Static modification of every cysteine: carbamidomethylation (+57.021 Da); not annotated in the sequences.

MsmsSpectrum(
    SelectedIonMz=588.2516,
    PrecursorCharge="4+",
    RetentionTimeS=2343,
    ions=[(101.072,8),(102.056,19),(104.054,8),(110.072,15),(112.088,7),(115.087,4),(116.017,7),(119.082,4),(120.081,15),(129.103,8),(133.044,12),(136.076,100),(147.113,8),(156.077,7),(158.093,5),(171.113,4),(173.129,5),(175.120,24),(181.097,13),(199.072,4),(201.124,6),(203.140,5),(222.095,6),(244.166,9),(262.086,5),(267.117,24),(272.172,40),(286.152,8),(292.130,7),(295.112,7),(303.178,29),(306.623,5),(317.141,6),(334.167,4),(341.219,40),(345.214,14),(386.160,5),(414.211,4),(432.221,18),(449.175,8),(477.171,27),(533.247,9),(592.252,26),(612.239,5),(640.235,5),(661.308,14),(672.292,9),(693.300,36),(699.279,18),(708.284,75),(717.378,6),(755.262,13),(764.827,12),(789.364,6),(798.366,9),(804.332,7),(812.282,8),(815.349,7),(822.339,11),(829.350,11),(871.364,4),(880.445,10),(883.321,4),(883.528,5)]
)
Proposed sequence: RCCYDGAFRNDLETCEQR 0.99
Modifications: only the fixed ones
Chemical formula: C93H144N32O34S3
Calculated monoisotopic mass: 2348.9685 Da
Bond coverage: 13 of 17
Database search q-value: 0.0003
Taxon: Equus caballus
Measured neutral mass: 2348.977 Da
Explained peaks: {"101.072": "immonium Q", "102.056": "immonium E", "112.088": "immonium R-NH3", "120.081": "immonium F", "133.044": "immonium C(cam)", "136.076": "immonium Y", "158.093": "y1-NH3", "175.120": "y1", "262.086": "int TC", "286.152": "y2-NH3", "303.178": "y2", "317.141": "b2", "414.211": "y3-H2O", "432.221": "y3", "449.175": "a3", "477.171": "b3", "533.247": "int FRND", "592.252": "y4", "612.239": "a4", "640.235": "b4", "693.300": "y5", "699.279": "b11-H2O++", "708.284": "b11++", "755.262": "b5", "764.827": "b12++", "789.364": "y13-H2O++", "798.366": "y13++", "804.332": "y6-H2O", "812.282": "b6", "822.339": "y6", "829.350": "b13++", "871.364": "b14-NH3++", "883.321": "b7"}

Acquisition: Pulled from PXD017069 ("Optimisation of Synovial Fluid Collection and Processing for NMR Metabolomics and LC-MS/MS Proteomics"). The origin of the sample is Equus caballus. The sample: material: synovial fluid; digestion: Lys-C then trypsin. Cleavage enzyme: trypsin. These spectra were measured on Q Exactive.